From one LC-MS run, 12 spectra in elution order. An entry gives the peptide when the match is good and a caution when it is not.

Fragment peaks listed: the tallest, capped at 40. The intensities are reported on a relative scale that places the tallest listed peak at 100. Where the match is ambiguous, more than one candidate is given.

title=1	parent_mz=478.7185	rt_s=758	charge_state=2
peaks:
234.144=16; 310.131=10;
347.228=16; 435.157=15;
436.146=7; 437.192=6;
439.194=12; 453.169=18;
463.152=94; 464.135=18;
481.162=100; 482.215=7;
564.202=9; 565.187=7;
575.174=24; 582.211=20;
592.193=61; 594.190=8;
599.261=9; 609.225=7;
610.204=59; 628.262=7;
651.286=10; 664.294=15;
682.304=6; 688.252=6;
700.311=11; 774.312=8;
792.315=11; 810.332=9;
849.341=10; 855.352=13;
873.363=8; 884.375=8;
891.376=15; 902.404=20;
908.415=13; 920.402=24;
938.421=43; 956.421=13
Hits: {"HEADELDK": 0.60}
What each peak is: 453.169 = b4 | 582.211 = b5 | 810.332 = b7 | 435.157 = b4-H2O | 564.202 = b5-H2O | 792.315 = b7-H2O

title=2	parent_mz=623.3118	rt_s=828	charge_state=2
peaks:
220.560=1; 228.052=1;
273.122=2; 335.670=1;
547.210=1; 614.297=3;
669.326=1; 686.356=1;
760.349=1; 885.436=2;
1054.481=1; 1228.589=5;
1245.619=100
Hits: {"RLSEAEQAADR": 0.90}
What each peak is: 760.349 = y7 | 686.356 = b6 | 885.436 = b8 | 273.122 = y2-NH3 | 669.326 = b6-NH3 | 1054.481 = b10-NH3 | 614.297 = prec-H2O²⁺ | 1245.619 = prec

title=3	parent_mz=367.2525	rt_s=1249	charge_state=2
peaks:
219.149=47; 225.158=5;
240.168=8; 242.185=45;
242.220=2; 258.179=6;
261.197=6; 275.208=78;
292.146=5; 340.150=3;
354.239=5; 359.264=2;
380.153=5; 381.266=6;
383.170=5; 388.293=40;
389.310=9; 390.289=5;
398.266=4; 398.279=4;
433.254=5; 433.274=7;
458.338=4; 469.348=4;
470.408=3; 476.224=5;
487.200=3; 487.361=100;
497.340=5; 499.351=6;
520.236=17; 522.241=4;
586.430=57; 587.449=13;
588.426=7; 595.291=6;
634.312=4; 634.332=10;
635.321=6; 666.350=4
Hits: no peptide assigned

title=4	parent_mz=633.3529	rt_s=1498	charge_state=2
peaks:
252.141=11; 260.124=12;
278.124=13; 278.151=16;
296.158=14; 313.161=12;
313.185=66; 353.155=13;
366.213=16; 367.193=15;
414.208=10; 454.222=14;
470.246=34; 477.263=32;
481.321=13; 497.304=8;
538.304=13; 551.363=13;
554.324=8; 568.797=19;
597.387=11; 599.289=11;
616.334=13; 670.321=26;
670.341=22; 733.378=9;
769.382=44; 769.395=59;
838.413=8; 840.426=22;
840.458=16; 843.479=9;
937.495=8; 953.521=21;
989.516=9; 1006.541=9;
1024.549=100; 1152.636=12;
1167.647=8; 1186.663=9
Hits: {"IQALAVAETGHR": 0.99}
What each peak is: 470.246 = y4 | 599.289 = y5 | 670.321 = y6 | 769.395 = y7 | 840.426 = y8 | 953.521 = y9 | 477.263 = y9²⁺ | 1024.549 = y10 | 313.185 = b3 | 497.304 = b5 | 1006.541 = y10-H2O | 296.158 = b3-NH3 | 937.495 = b10-NH3

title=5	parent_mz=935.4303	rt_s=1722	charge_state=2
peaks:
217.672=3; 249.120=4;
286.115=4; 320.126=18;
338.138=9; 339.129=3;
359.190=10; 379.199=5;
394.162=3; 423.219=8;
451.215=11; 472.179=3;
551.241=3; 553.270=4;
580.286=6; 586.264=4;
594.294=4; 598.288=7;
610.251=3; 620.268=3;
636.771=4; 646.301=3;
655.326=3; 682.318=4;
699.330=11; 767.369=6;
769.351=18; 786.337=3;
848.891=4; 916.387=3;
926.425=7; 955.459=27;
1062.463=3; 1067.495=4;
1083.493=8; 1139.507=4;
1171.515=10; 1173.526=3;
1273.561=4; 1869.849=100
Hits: {"SSYIFTSESVSEGHPDK": 0.99}
What each peak is: 359.190 = y3 | 553.270 = y5 | 682.318 = y6 | 769.351 = y7 | 955.459 = y9 | 1171.515 = y11 | 586.264 = y11²⁺ | 338.138 = b3 | 451.215 = b4 | 598.288 = b5 | 699.330 = b6 | 320.126 = b3-H2O | 580.286 = b5-H2O | 1083.493 = b10-H2O | 423.219 = a4 | 926.425 = prec-H2O²⁺ | 1869.849 = prec

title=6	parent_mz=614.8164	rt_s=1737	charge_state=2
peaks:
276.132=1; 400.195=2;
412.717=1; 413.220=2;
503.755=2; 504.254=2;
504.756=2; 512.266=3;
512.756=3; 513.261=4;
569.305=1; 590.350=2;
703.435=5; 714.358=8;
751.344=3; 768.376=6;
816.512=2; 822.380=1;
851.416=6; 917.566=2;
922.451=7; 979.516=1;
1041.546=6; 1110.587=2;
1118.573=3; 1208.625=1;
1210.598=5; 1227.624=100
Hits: unknown
A peptide near this m/z would explain some peaks: TIRPMDHATILESVKK (3+, m/z 613.68): 590.350 = y5 | 703.435 = y6 | 714.358 = b6 | 851.416 = b7 | 917.566 = y8 | 922.451 = b8

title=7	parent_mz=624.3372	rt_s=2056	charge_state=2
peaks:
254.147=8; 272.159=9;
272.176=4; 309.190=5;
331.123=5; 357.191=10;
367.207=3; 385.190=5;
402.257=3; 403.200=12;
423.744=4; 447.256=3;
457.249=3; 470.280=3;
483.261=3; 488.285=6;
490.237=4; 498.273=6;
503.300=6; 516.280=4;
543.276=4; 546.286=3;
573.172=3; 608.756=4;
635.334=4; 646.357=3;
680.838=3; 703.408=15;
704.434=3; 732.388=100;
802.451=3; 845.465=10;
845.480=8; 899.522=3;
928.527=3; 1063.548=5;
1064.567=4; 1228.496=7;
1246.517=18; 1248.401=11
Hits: not identified

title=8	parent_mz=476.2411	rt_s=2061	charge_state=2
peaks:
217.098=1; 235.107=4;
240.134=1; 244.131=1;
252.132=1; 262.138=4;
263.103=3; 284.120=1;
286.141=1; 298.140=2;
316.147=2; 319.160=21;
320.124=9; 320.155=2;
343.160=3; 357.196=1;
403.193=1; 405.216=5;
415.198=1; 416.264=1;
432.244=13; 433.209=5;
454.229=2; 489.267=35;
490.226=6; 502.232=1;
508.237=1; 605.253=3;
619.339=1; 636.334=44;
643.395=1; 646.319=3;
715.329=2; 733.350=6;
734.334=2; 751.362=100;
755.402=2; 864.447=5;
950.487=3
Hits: {"SLDFGIGDK": 0.99}
What each peak is: 262.138 = y2 | 319.160 = y3 | 432.244 = y4 | 489.267 = y5 | 636.334 = y6 | 751.362 = y7 | 864.447 = y8 | 316.147 = b3 | 244.131 = y2-H2O | 733.350 = y7-H2O | 734.334 = y7-NH3 | 298.140 = b3-H2O | 502.232 = b5-H2O | 235.107 = int(DF-CO) | 263.103 = int(DF) | 286.141 = int(IGD) | 320.124 = int(DFG) | 343.160 = int(GIGD) | 433.209 = int(LDFG)

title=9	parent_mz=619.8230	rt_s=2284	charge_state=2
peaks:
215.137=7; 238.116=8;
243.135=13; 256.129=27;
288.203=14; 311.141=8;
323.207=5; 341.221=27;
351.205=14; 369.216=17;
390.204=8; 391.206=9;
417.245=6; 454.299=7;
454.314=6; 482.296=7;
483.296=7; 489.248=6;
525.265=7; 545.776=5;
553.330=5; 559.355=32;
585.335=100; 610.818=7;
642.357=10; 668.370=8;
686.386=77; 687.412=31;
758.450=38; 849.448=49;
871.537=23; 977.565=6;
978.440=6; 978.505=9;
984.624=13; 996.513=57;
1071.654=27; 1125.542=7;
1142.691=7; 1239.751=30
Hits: {"LEFYTPAELR": 0.99}
What each peak is: 288.203 = y2 | 417.245 = y3 | 585.335 = y5 | 686.386 = y6 | 849.448 = y7 | 996.513 = y8 | 1125.542 = y9 | 243.135 = b2 | 390.204 = b3 | 668.370 = y6-H2O | 978.505 = y8-H2O | 215.137 = a2 | 610.818 = prec-H2O²⁺ | 311.141 = int(FY)

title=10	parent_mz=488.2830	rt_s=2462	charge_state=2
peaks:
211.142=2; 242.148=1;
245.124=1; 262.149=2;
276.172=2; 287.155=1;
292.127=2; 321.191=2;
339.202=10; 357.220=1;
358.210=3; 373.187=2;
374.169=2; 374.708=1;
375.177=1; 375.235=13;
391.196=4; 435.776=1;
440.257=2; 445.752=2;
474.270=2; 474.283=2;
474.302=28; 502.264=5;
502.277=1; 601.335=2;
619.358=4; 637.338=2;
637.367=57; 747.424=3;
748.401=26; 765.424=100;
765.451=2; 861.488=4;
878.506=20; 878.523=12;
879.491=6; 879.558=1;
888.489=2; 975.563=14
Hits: unidentified

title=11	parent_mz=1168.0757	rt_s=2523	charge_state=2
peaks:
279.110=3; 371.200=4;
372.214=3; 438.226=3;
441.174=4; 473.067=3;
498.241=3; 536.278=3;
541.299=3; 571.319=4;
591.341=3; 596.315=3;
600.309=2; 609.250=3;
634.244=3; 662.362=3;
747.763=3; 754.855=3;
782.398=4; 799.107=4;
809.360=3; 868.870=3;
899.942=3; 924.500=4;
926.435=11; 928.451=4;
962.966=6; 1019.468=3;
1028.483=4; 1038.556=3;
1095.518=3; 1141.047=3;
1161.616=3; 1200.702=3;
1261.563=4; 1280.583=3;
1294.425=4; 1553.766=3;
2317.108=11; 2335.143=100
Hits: {"AILDAGPWVDGNVTSGFQAAM(+15.99)AK": 0.60}
What each peak is: 782.398 = y7 | 926.435 = y9 | 1019.468 = y20²⁺ | 541.299 = b6 | 1553.766 = b16 | 571.319 = y6-CH4SO | 1280.583 = y13-NH3 | 2335.143 = prec

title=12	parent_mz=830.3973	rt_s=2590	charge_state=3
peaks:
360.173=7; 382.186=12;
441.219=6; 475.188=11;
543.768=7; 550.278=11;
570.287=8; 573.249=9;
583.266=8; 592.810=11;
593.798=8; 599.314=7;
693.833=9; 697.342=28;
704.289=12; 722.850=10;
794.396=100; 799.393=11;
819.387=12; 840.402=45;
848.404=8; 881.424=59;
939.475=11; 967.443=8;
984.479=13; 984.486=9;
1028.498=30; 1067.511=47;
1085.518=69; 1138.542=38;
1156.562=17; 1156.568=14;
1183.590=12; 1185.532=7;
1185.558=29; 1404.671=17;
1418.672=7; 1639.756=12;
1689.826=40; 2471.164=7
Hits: {"TPANVNTTNATAFTGFSPFGFNGR": 0.90}
What each peak is: 550.278 = y5 | 697.342 = y6 | 794.396 = y7 | 881.424 = y8 | 441.219 = y8²⁺ | 1028.498 = y9 | 799.393 = b8 | 984.479 = b10 | 1085.518 = b11 | 1156.562 = b12 | 1404.671 = b14 | 693.833 = y13-H2O²⁺ | 1185.558 = y23-H2O²⁺ | 967.443 = b10-NH3 | 1067.511 = b11-H2O | 1138.542 = b12-H2O
Probable second peptide in the scan: IMDDPFVGSLTFC(+57.02)R (2+, m/z 829.39): 475.188 = b4 | 583.266 = y4 | 840.402 = y7 | 939.475 = y8 | 1183.590 = y10

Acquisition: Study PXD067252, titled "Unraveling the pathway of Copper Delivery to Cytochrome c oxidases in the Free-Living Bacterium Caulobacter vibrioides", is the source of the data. Organism of origin: Caulobacter vibrioides NA1000. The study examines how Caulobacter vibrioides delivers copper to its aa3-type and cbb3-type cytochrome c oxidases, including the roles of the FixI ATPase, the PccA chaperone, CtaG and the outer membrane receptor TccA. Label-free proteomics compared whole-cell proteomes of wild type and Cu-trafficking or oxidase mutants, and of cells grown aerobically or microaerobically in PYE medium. Recorded for this sample: strain: NA1000; material: whole cells. Protease used: trypsin. The mass spectrometer was timsTOF Pro.